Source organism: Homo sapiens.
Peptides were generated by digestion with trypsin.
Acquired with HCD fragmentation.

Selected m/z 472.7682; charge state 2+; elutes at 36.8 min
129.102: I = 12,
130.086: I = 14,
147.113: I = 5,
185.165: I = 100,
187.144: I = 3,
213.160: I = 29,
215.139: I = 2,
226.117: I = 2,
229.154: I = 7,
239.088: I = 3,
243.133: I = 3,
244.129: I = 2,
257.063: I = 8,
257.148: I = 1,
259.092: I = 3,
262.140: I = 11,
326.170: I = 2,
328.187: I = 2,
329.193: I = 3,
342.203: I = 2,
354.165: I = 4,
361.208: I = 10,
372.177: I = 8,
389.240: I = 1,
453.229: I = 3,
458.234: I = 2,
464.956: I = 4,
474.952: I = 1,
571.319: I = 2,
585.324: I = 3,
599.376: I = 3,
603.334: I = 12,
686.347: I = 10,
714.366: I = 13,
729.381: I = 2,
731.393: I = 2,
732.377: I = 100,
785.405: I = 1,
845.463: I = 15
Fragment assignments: {"y(1) +K": 147.113, "y(2) +D": 262.140, "y(3) +V": 361.208, "y(5) +EI": 603.334, "y(6) +Q(deam)": 732.377, "y(7) +I": 845.463, "b(2) +VI": 213.160, "b(3) +Q(deam)": 342.203, "y(1)-H2O": 129.102, "y(1)-NH3": 130.086, "y(2)-H2O": 244.129, "y(5)-H2O": 585.324, "y(6)-H2O": 714.366, "b(4)-H2O": 453.229, "a(2)": 185.165, "internal IQ(deam)-CO": 215.139, "internal IQ(deam)": 243.133, "internal Q(deam)E": 259.092, "internal IVD": 328.187, "internal IQ(deam)E-H2O": 354.165, "internal IQ(deam)E": 372.177}
First choice: VIQ(deam)EIVDK (0.99)
Chemical formula: C42H73N9O15
Bond coverage: 6 of 7